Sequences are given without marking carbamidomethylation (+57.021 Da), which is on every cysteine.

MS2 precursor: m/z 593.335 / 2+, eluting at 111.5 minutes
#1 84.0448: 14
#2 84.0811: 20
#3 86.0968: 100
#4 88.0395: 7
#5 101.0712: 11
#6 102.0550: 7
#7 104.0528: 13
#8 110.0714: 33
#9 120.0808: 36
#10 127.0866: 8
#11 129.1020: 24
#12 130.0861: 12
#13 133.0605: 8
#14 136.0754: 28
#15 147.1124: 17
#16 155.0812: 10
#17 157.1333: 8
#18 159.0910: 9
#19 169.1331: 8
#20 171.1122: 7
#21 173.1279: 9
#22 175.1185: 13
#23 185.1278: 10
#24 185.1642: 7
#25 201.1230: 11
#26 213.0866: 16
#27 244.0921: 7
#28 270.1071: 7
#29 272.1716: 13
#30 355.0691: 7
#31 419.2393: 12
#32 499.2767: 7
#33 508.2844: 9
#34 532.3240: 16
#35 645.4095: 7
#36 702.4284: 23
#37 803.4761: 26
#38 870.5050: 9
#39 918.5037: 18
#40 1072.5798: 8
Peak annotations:
175.1185 → y1 +R
272.1716 → y2 +P
419.2393 → y3 +F
532.3240 → y4 +L
645.4095 → y5 +L
702.4284 → y6 +G
803.4761 → y7 +T
918.5037 → y8 +D
508.2844 → y9 2+ +P
1072.5798 → y10 +G
171.1122 → b2 +LG
499.2767 → y9-H2O 2+
127.0866 → internal GP-CO
155.0812 → internal GP
213.0866 → internal PD
270.1071 → internal GPD
86.0968 → imm(L/I)
88.0395 → imm(D)
120.0808 → imm(F)
Likeliest peptide: LGPDTGLLFPR
Confidence in the match: 99%
Mods: none
Chemical formula: C55H88N14O15
Matched intensity: 56%
Cleavages seen: 10 of 10
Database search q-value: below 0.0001

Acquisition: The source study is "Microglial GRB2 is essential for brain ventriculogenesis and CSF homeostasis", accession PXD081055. Source organism: Mus musculus. Conditions of this sample: material: whole brain; genotype: microglia-specific Grb2 knockout (Cx3cr1-Cre Grb2 fl/fl); health: hydrocephalus. Proteolytic enzyme: trypsin. For these measurements the instrument was Q Exactive Plus and fragmentation was done by HCD.